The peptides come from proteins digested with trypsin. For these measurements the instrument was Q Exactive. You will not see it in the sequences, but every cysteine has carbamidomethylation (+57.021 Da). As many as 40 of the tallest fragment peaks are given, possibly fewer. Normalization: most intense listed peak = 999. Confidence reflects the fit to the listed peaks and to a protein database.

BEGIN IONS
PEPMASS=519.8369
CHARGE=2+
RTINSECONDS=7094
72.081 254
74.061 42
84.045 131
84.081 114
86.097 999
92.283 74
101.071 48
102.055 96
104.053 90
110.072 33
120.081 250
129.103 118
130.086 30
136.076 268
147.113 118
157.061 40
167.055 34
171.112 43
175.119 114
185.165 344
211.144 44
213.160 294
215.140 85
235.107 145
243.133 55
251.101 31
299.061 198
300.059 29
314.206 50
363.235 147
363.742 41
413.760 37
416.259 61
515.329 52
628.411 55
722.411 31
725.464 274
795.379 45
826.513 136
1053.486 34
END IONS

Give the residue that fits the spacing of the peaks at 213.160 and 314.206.
The match is threonine (T): gap 101.046, residue mass 101.048.

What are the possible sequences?
- LVTPLVLQR [0.99]

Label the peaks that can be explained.
- imm(V), 72.081
- imm(T), 74.061
- imm(Q-NH3), 84.045
- imm(L/I), 86.097
- imm(Q), 101.071
- y1+, 175.119
- a2+, 185.165
- PL internal, 211.144
- b2+, 213.160
- b3+, 314.206
- y6++, 363.235
- y7++, 413.760
- y3+, 416.259
- y4+, 515.329
- y5+, 628.411
- y6+, 725.464
- y7+, 826.513

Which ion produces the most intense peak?
The ion imm(L/I) accounts for m/z 86.097: the immonium ion of leucine or isoleucine.

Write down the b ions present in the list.
b2 and b3.

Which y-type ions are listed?
y1, y3, y4, y5, y6 and y7.